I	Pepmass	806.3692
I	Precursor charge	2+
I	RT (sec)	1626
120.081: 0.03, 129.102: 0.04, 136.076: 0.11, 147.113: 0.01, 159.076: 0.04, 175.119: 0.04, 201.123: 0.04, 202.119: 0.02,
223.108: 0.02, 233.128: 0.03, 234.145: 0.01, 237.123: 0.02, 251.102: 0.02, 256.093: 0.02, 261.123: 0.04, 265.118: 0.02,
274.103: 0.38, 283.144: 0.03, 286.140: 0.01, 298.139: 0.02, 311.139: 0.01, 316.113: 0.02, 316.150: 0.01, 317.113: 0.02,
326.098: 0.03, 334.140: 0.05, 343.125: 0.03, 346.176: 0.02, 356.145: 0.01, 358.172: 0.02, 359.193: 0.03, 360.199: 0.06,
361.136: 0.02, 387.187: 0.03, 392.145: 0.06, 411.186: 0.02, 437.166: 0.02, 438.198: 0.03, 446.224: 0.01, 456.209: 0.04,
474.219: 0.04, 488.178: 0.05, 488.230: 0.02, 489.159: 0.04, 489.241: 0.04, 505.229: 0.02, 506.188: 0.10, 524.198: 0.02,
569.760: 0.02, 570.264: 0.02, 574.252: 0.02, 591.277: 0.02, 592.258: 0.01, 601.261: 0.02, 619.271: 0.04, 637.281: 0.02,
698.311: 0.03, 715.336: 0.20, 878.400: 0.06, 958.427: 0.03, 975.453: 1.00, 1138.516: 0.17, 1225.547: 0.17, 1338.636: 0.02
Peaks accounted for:
- 136.08: imm Y
- 159.08: b2+
- 175.12: y1+
- 201.12: internal-LS
- 223.11: internal-SY-CO
- 233.13: internal-YP-CO
- 251.10: internal-SY
- 256.09: b3-H2O+
- 261.12: internal-YP
- 274.10: b3+
- 286.14: internal-GDL
- 298.14: internal-DLS-H2O
- 316.15: internal-DLS
- 356.15: internal-PEE
- 359.19: a4+
- 360.20: y3+
- 387.19: b4+
- 446.22: a5+
- 456.21: b5-H2O+
- 474.22: b5+
- 488.23: y8++
- 489.24: y4+
- 569.76: y9++
- 570.26: y9++ isotope
- 601.26: y5-NH3+
- 619.27: b6-H2O+
- 637.28: b6+
- 698.31: y6-NH3+
- 715.34: y6+
- 878.40: y7+
- 958.43: y8-NH3+
- 975.45: y8+
- 1138.52: y9+
- 1225.55: y10+
- 1338.64: y11+
Proposed sequence: TGDLSYPYPEEANR
Reliability: 0.99
Mods: none
Precursor error: +1.6 ppm
Explained intensity: 78%
Bonds covered: 10 of 13
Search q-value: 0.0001

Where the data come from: The peptides result from digestion with trypsin. MS2 spectra: HCD, acquired on Q Exactive.